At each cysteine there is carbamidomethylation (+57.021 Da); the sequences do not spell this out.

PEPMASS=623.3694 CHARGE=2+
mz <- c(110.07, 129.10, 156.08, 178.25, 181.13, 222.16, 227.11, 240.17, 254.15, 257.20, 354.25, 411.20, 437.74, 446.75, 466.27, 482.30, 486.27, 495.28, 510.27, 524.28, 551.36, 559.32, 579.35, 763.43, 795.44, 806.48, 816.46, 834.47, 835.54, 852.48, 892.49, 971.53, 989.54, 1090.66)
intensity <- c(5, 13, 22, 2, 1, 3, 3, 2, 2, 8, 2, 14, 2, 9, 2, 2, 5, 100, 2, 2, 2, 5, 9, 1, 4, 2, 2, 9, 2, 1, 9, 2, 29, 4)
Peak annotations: 156.08 -> y_1 +H, 227.11 -> y_2 +A, 411.20 -> y_4 +PS, 524.28 -> y_5 +L, 795.44 -> y_8 +GTL, 892.49 -> y_9 +P, 446.75 -> y_9(2+), 989.54 -> y_10 +P, 495.28 -> y_10(2+), 559.32 -> y_11(2+) +K, 257.20 -> b_2 +KK, 354.25 -> b_3 +P, 835.54 -> b_8, 1090.66 -> b_11 +PSA, 437.74 -> y_9-H2O(2+), 971.53 -> y_10-H2O, 486.27 -> y_10-H2O(2+), 240.17 -> b_2-NH3, 466.27 -> internal-PPGTL, 482.30 -> internal-PGTLL, 579.35 -> internal-PPGTLL, 110.07 -> imm(H)
First choice: KKPPGTLLPSAH - 0.99
Precursor error: +0.1 ppm
From protein: Acyl-CoA dehydrogenase family member 10 (ACAD10, Q6JQN1)
Position in protein: 313-324
Protein's organism: Homo sapiens
Measured neutral mass: 1244.724 Da
Termini: one end was not made by the enzyme

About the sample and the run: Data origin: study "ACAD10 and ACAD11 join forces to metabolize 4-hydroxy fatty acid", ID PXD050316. Species sampled: Homo sapiens. Recorded for this sample: material: cell lysate affinity pull-down; extract: anti-HA pull-down. Proteolytic enzyme: trypsin. Recorded with HCD fragmentation (instrument: Orbitrap Fusion Lumos).